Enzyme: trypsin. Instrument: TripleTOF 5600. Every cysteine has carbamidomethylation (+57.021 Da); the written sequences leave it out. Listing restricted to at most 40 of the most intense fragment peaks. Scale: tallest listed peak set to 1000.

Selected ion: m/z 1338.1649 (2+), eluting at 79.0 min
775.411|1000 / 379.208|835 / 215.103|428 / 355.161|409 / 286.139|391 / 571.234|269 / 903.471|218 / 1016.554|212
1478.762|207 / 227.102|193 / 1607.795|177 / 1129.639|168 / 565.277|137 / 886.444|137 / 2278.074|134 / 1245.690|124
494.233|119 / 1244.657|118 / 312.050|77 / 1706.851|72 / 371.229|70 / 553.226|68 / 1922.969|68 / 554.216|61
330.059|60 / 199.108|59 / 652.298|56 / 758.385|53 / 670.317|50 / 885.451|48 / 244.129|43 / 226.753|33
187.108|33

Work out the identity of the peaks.
a2 187.108; int PE-CO 199.108; b2 215.103; int PE 227.102; b3 286.139; int PEQ 355.161; y3 379.208; y4 494.233; y5 565.277; int PEQTD 571.234; y7-NH3 758.385; y7 775.411; y8-H2O 885.451; y8-NH3 886.444; y8 903.471; y9 1016.554; y10 1129.639; y11 1244.657; y13 1478.762; y14 1607.795; y15 1706.851; y17 1922.969

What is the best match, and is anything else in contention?
VDALPEQTDVESFDLLQPLADGFR
Match confidence: 0.99

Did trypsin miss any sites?
The peptide contains none.

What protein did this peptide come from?
Catalase-peroxidase (katG, A6T9H9), residues 557 to 580.

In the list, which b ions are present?
b2 and b3.